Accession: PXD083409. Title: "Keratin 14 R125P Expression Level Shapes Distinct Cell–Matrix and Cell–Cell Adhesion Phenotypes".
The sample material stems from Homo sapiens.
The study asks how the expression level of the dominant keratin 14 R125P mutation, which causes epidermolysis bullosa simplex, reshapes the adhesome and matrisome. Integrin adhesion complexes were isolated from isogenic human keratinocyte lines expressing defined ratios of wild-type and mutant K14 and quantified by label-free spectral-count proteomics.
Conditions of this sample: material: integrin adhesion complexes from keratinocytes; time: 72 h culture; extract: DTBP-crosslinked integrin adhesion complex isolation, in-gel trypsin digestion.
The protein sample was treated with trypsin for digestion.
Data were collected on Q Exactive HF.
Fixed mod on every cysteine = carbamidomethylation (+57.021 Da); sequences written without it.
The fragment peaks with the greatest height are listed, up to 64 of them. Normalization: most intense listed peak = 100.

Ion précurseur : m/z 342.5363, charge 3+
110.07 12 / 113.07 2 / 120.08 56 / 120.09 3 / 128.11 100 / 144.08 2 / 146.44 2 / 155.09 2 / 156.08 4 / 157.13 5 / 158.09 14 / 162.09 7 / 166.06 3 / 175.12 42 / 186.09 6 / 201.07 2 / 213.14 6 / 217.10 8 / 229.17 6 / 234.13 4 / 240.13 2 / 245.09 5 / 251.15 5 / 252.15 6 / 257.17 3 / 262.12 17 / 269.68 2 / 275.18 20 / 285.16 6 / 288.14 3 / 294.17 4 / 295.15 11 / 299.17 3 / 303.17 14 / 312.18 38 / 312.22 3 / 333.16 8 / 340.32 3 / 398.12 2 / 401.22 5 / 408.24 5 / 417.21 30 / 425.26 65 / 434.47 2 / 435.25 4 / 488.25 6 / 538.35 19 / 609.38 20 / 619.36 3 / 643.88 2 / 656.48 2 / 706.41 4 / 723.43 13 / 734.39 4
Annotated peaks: 175.12 y1, 312.18 y2, 425.26 y3, 213.14 y3++, 538.35 y4, 269.68 y4++, 609.38 y5, 723.43 y6, 303.17 b2, 417.21 b3, 488.25 b4, 158.09 y1-NH3, 294.17 y2-H2O, 295.15 y2-NH3, 408.24 y3-NH3, 285.16 b2-H2O, 128.11 a1, 275.18 a2, 186.09 internal-NA, 251.15 internal-IH, 262.12 internal-FN, 299.17 internal-NAI, 333.16 internal-FNA, 110.07 H immonium, 120.08 F immonium
Putative peptide: (ac)-LFNAIIHR
ID confidence: 85%
Close rivals: other 15%
Modified residues: acetylation on the N-terminus
Chemical formula: C48H76N14O11
Theoretical neutral mass: 1024.5818 Da
Matched intensity: 83%
Cleavages seen: 6 of 7
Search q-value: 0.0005
Organism: Homo sapiens
Precursor neutral mass: 1024.587 Da
Stretches of unproven order: L1-F2